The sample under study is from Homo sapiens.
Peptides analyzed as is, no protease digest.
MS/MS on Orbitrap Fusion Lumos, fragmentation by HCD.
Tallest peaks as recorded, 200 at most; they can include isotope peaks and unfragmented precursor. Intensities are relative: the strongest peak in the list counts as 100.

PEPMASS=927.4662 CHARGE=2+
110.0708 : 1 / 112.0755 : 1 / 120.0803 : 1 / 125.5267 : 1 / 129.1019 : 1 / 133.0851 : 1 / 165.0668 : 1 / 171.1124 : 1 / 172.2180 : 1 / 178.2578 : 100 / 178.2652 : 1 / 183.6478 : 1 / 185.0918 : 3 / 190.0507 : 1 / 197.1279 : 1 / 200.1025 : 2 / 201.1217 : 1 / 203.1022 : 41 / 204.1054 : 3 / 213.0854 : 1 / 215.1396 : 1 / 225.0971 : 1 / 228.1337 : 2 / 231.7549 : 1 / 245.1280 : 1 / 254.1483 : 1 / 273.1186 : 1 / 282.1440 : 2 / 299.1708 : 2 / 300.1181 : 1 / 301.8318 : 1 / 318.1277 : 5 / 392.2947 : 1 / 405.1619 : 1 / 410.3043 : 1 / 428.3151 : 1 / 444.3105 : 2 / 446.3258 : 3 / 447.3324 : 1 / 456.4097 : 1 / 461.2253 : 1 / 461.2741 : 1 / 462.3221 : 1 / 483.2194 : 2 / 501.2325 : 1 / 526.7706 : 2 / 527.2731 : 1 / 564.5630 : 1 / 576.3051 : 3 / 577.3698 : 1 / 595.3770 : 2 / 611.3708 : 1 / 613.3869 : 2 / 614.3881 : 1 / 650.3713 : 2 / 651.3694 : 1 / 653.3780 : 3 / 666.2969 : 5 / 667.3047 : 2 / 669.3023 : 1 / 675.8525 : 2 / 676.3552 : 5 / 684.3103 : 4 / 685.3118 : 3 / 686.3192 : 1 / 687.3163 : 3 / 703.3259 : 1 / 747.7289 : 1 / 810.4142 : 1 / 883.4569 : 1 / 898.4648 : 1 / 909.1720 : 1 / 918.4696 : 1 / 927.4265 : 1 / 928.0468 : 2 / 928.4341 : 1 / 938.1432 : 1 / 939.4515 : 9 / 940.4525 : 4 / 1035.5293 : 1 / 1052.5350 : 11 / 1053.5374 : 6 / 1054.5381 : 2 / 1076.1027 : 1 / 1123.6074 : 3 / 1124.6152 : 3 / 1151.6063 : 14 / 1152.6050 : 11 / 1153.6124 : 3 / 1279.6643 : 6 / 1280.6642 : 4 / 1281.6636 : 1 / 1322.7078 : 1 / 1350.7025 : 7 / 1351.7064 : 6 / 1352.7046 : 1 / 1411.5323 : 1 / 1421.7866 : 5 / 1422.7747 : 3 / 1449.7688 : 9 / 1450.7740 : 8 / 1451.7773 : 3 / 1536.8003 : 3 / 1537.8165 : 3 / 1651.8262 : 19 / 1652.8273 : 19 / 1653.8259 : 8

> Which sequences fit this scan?
[-17.0265]-QNVERLSELVQAVSDPS
P(correct): 99%

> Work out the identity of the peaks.
int(AV) at 171.1124, y2-H2O at 185.0918, int(QA) at 200.1025, int(LS) at 201.1217, y2 at 203.1022, y2 13C at 204.1054, int(DP) at 213.0854, int(VQ) at 228.1337, int(VQA) at 299.1708, y3-H2O at 300.1181, y3 at 318.1277, y4 at 405.1619, b8-H2O²⁺ at 461.2253, b9²⁺ at 526.7706, b9²⁺ 13C at 527.2731, b10²⁺ at 576.3051, b12²⁺ at 675.8525, y7 at 703.3259, b7 at 810.4142, b8 at 939.4515, b8 13C at 940.4525, b9 at 1052.5350, b9 13C at 1053.5374, b9 13C2 at 1054.5381, a10 at 1123.6074, a10 13C at 1124.6152, b10 at 1151.6063, b10 13C at 1152.6050, b10 13C2 at 1153.6124, b11 at 1279.6643, b11 13C at 1280.6642, b11 13C2 at 1281.6636, a12 at 1322.7078, b12 at 1350.7025, b12 13C at 1351.7064, b12 13C2 at 1352.7046, b13 at 1449.7688, b13 13C at 1450.7740, b13 13C2 at 1451.7773, b14 at 1536.8003, b14 13C at 1537.8165, b15 at 1651.8262, b15 13C at 1652.8273, b15 13C2 at 1653.8259

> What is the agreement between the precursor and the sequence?
The theoretical value, m/z 927.4656, yields a relative error of +0.6 ppm.